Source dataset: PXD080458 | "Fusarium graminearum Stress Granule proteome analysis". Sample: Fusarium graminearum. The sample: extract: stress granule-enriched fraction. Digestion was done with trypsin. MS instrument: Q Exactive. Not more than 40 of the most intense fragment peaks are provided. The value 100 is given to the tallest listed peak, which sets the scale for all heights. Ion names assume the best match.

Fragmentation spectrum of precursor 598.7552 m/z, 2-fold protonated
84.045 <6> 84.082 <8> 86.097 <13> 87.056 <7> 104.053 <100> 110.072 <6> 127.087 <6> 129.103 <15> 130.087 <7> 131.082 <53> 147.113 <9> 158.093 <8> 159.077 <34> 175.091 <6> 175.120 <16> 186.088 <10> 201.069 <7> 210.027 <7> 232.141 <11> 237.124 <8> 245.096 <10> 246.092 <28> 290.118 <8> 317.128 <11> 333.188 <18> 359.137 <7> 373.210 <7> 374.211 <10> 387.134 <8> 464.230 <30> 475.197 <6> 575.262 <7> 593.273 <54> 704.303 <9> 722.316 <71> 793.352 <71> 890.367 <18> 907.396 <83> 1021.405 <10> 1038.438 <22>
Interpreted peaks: [(175.120, "y1 +R"), (232.141, "y2 +G"), (333.188, "y3 +T"), (464.230, "y4 +M"), (593.273, "y5 +E"), (722.316, "y6 +E"), (793.352, "y7 +A"), (907.396, "y8 +N"), (1038.438, "y9 +M"), (159.077, "b2 +SA"), (290.118, "b3 +M"), (475.197, "b5 +NA"), (158.093, "y1-NH3"), (575.262, "y5-H2O"), (704.303, "y6-H2O"), (890.367, "y8-NH3"), (1021.405, "y9-NH3"), (387.134, "b4-NH3"), (131.082, "a2"), (186.088, "internal NA"), (246.092, "internal MN"), (317.128, "internal AMN"), (84.045, "immonium E-H2O"), (87.056, "immonium N"), (104.053, "immonium M")]
Sequence: SAMNAEEMTGR - 0.99
Modifications: none
Elemental formula: C45H77N15O19S2
Precursor error: -0.3 ppm
Share of listed intensity explained: 85%
Protein match: Nucleotide-diphospho-sugar transferase domain-containing protein (FUG_LOCUS452764, A0A2H3G2Z9)
Position in protein: 124-134
Species: Gibberella zeae
Residues whose order the peaks leave open: S1-A2